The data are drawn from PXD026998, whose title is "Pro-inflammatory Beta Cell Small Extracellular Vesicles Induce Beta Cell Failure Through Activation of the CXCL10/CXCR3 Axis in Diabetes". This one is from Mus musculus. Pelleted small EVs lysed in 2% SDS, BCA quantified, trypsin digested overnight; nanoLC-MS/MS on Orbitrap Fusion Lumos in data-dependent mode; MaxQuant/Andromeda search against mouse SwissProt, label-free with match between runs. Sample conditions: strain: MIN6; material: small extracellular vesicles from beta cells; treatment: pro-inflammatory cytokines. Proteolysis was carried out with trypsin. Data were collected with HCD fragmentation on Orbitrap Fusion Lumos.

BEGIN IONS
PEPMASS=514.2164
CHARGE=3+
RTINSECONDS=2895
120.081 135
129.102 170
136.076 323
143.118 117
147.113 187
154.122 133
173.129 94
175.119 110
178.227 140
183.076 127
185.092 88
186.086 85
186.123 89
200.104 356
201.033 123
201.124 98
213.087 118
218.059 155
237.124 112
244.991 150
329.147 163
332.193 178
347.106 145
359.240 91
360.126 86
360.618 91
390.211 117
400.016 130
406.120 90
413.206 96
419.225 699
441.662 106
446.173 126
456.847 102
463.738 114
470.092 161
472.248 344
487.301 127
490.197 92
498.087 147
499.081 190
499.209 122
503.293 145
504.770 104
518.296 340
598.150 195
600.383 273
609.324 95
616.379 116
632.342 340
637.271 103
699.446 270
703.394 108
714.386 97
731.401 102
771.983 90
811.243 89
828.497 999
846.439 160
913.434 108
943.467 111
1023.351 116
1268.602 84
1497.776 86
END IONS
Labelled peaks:
  419.225 y4
  472.248 y9(2+)
  518.296 y5
  632.342 y6
  598.150 b5
  499.081 b4
  147.113 y1
  332.193 y3
  129.102 y1-18
  329.147 int DVN
  846.439 y8
  218.059 b2
  400.016 b3
  1023.351 b9
  463.738 y9-17(2+)
  943.467 y9
  731.401 y7
  714.386 y7-17
Match: GC[+57.0215]EVVPDVNVSGQK and an iron(III) ion in place of three protons (+52.911 Da), position not fixed by the fragments (prob. 0.90)
Protein match: Fermitin family homolog 3 (Fermt3, Q8K1B8)
Residues: 402-415
Species: Mus musculus